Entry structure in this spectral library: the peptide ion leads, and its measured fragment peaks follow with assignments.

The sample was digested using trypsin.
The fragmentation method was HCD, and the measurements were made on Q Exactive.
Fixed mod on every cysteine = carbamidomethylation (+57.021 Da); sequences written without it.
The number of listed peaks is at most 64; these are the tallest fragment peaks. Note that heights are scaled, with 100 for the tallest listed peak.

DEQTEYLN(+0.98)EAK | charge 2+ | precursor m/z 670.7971
110.072 5
129.066 4
129.102 22 y1-H2O
130.086 13 y1-NH3
136.076 25 imm Y
147.113 28 y1
167.081 4
171.076 5
175.119 12
181.060 23
185.056 4
185.092 7
195.076 6
199.071 17
200.139 9 y2-H2O
212.103 13 int QT-H2O
213.087 11 int TE-H2O
217.081 89 a2
218.149 58 y2
227.065 4 b2-H2O
230.114 8 int QT
231.098 9 int TE
240.098 8
244.093 4
245.076 64 b2
249.160 5 int YL-CO
262.103 15
277.155 6 int YL
316.115 8 int N(+0.98)EA
324.118 10
329.181 25 y3-H2O
341.145 5
342.130 6
347.191 35 y3
355.126 7 b3-H2O
358.162 6 int LN(+0.98)E
373.134 18 b3
394.159 10 int TEY
444.208 5 y4-H2O
445.196 6 y4-NH3
456.169 10 b4-H2O
462.219 100 y4
474.183 8 b4
477.199 4
487.185 6
505.194 8
521.224 4 int EYLN(+0.98)
522.231 5
530.753 6
539.757 20 y9-H2O++
557.296 8 y5-H2O
575.303 49 y5
585.211 5 b5-H2O
623.297 5
732.323 5
738.366 42 y6
849.393 5 y7-H2O
864.435 4
867.407 20 y7
968.457 39 y8
1062.468 4
1078.495 4 y9-H2O
1079.482 13 y9-NH3
1096.501 6
Est. probability: 0.99

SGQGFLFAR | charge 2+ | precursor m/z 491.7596
110.071 12
116.071 2
117.066 9 a2
120.081 100 imm F
129.102 8
130.086 5
136.076 13
145.060 13 b2
147.113 5
157.097 4
157.134 3
158.093 6 y1-NH3
159.077 3
162.088 6
173.128 3
175.087 3
175.119 30 y1
183.113 2
185.092 3
186.087 8
187.143 2
215.138 3
233.164 48
235.119 5
237.134 2
246.155 9 y2
261.159 11
271.176 4
273.120 4 b3
288.202 61
305.160 3
318.182 3 int GFL
354.931 8
376.201 4 y3-NH3
393.224 17 y3
402.983 4
403.231 3
409.021 2
410.724 10
411.018 43
419.996 3
420.993 23
422.211 3
427.027 3
429.028 60
437.163 3
442.724 3
473.027 3
474.028 9
475.268 2
506.307 16 y4
566.293 3
623.315 15
648.312 2
653.376 13 y5
683.354 3
706.344 3
707.329 2
710.398 42 y6
724.361 56
734.340 7
798.379 3
821.429 5 y7-NH3
837.441 6
Est. probability: 0.99

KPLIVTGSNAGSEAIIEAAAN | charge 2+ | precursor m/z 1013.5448
110.072 13
119.788 8
125.203 7
128.330 8
129.102 37
133.061 33 y1
143.082 16 int AA
173.746 7
177.098 8
183.149 9 int PL-CO
187.072 9 y2-NH3
201.086 27 int EA
201.123 11 int VT
204.098 22 y2
211.145 15 int PL
214.120 12 int AAA
240.131 9
243.134 22 int IE
252.106 9
254.112 9 int EAA-H2O
272.122 12 int EAA
275.134 11 y3
288.741 9
297.154 10
301.912 18
314.170 32 int EAI
324.227 19 int PLI
325.151 16
327.127 8
343.159 19 int EAAA
345.140 11 int AGSE
346.171 22 y4
375.224 12
385.206 9 int IEAA
423.297 11 int PLIV
427.252 9 int EAII
431.186 10
452.322 32 b4
475.211 12 y5
488.210 10
551.393 25 b5
601.396 9
609.825 8
618.833 26 b13-H2O++
627.838 39 b13++
652.429 10 b6
654.355 39 b14-H2O++
654.841 29 b14-NH3++
663.355 100 b14++
672.316 11
705.891 13
710.890 17 b15-H2O++
719.892 48 b15++
720.908 9
767.429 11 b16-H2O++
767.928 16 b16-NH3++
776.445 13 b16++
981.558 21 b10
1254.684 13 b13
1325.709 59 b14
1438.788 49 b15
1551.824 14
1552.866 11
Est. probability: 0.99

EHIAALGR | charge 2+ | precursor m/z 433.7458
110.071 64 imm H
112.087 11 imm R-NH3
115.086 9
116.070 8
120.081 32
129.102 53
130.086 15
136.075 50
141.102 11
147.112 24
155.081 8
158.092 18 y1-NH3
159.076 8
166.060 11
169.027 15
175.119 79 y1
176.081 8
199.180 12
210.950 9
213.134 32
215.113 9 y2-NH3
218.150 8
221.103 43
223.155 17
229.154 37
232.140 8 y2
247.107 17
249.098 90 b2-H2O
250.079 12
251.150 8
256.164 10 int IAA
267.108 63 b2
272.172 8
277.084 9
280.059 11
288.202 46
294.666 23
301.128 8
305.705 16
328.196 9 y3-NH3
344.975 16
346.973 20
349.689 18
350.182 35
351.202 26
361.026 16
362.025 14
362.183 11 b3-H2O
363.024 36
369.214 46
380.191 12 b3
400.263 11
415.036 19
416.262 30 y4
425.261 39
487.298 100 y5
531.285 10
532.288 16
574.295 9
575.298 14
588.323 20
600.382 92 y6
610.401 20
631.357 9
Est. probability: 0.98

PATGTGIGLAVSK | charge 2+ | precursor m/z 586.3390
110.072 40
112.087 7
115.086 7
120.081 16
127.087 5
129.066 6
129.102 43 y1-H2O
130.086 16 y1-NH3
133.061 6
136.075 16
141.102 98 a2
143.118 14 int GI-CO
147.113 33 y1
159.076 7 int TG
169.097 100 b2
169.134 5
171.113 14 int GI
173.092 10 int AT
175.119 18
185.165 6
187.071 5
200.049 6
208.099 5
215.139 8
216.134 13 y2-H2O
226.119 7
228.135 6 int GIG
234.144 46 y2
242.149 12 a3
243.134 9
252.134 9 b3-H2O
258.108 12
270.145 17 b3
283.140 5
285.154 6
294.180 5
309.153 6 b4-H2O
311.173 7
333.212 20 y3
404.250 26 y4
430.225 6
444.695 6
517.330 7 y5
528.801 11 y12-H2O++
568.324 6
570.326 6
574.355 40 y6
575.366 8
577.332 17 precursor-H2O++
580.310 6 b7-H2O
616.294 6
637.325 8 b8-H2O
653.361 13
687.443 6 y7
725.406 6
744.455 25 y8
751.330 7
752.429 7
821.451 12 b10-H2O
839.453 10 b10
845.506 14 y9
902.527 26 y10
1003.579 49 y11
1074.613 26 y12
Est. probability: 0.99